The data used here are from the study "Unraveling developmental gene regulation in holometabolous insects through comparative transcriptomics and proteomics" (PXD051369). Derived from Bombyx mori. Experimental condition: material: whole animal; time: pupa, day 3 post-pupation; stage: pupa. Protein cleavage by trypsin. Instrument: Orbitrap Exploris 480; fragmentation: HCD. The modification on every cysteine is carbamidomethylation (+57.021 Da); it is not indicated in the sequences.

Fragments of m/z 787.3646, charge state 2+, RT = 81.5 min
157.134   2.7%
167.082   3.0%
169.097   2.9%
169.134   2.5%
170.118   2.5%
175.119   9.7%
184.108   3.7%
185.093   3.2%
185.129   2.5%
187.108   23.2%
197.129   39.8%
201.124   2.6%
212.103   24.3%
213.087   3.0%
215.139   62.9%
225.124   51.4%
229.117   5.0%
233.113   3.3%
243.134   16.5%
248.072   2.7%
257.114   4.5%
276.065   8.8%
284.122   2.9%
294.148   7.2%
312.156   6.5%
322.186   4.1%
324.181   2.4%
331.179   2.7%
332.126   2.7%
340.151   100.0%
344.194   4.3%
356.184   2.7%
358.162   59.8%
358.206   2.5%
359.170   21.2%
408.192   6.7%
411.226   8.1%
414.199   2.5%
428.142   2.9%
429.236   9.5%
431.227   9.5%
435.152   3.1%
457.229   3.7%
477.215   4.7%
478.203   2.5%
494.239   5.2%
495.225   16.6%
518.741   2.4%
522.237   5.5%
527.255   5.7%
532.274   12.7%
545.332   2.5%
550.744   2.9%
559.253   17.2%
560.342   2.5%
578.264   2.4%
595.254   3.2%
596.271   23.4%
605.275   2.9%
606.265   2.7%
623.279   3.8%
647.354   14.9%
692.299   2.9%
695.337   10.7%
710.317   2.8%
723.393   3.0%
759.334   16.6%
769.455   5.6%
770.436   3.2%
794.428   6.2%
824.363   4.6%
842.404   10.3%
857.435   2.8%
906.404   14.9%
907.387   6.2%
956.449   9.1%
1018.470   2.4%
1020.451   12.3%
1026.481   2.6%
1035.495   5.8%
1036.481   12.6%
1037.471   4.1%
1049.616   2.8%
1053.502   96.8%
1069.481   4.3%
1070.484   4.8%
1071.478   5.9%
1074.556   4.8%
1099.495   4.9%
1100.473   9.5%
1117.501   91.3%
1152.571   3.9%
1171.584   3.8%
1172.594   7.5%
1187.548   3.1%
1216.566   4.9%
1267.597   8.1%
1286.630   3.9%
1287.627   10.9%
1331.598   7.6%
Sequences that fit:
1) EIDVPNFYTSNM(ox)K (99%)
Chemical formula: C69H104N16O24S
Monoisotopic mass: 1572.7130 Da
Explained intensity: 76%
Backbone bonds with an ion: 10 of 12
Source protein: Uncharacterized protein (A0A8R2AQY1)
Residues: 672-684
Order taken from the database: E1-I2, M12-K13
Labelled peaks: {"y2 +M(ox)K": 294.148, "y3 +N": 408.192, "y4 +S": 495.225, "y5 +T": 596.271, "y6 +Y": 759.334, "y7 +F": 906.404, "y8 +N": 1020.451, "y9 +P": 1117.501, "y9++": 559.253, "y10 +V": 1216.566, "y11 +D": 1331.598, "b2 +EI": 243.134, "b3 +D": 358.162, "b4 +V": 457.229, "y3-CH4SO": 344.194, "y4-CH4SO": 431.227, "y4-H2O": 477.215, "y4-NH3": 478.203, "y5-CH4SO": 532.274, "y5-H2O": 578.264, "y6-CH4SO": 695.337, "y7-CH4SO": 842.404, "y8-CH4SO": 956.449, "y9-CH4SO": 1053.502, "y9-H2O": 1099.495, "y9-NH3": 1100.473, "y9-CH4SO++": 527.255, "y9-NH3++": 550.744, "y10-CH4SO": 1152.571, "y11-CH4SO": 1267.597, "b2-H2O": 225.124, "b3-H2O": 340.151, "a2": 215.139, "a4": 429.236, "internal VP-CO": 169.134, "internal PN-CO": 184.108, "internal VP": 197.129, "internal ID-CO": 201.124, "internal PN": 212.103, "internal ID": 229.117, "internal DVP": 312.156, "internal PNF": 359.170, "internal PNFY": 522.237, "internal PNFYT": 623.279, "internal PNFYTS": 710.317}